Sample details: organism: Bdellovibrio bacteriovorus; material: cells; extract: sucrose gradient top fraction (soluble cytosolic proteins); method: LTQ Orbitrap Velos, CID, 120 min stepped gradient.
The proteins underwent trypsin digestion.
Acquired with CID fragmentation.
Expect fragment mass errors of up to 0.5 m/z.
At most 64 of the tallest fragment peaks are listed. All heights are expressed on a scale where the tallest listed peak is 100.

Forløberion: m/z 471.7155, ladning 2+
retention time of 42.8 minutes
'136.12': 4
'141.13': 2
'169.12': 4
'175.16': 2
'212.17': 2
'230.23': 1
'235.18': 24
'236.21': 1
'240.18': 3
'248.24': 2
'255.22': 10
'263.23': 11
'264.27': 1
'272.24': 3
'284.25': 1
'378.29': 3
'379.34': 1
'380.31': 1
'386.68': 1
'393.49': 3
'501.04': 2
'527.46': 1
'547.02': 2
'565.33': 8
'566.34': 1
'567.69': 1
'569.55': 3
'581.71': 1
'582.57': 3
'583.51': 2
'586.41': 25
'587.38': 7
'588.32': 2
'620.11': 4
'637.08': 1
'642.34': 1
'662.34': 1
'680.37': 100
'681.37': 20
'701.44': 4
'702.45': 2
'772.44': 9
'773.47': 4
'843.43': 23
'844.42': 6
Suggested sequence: VYDDAMTK
Probability correct: 0.99
Runners-up: none found
PTMs: none | Elemental formula: C40H63N9O15S | Monoisotopic mass: 941.4164 Da | Mass error: +0.0 ppm | Share of listed intensity explained: 64% | Cleavages seen: 4 of 7 | Protein: Mcp protein (mcp, Q6MPC5) | Protein positions: 161-168 | Order not fixed by the main ion series: D4-M6, T7-K8
Assignments: 136.12 = imm. Y, 235.18 = a(2), 248.24 = y(2), 263.23 = b(2), 378.29 = b(3), 565.33 = y(5), 566.34 = y(5) iso1, 680.37 = y(6), 681.37 = y(6) iso1, 843.43 = y(7), 844.42 = y(7) iso1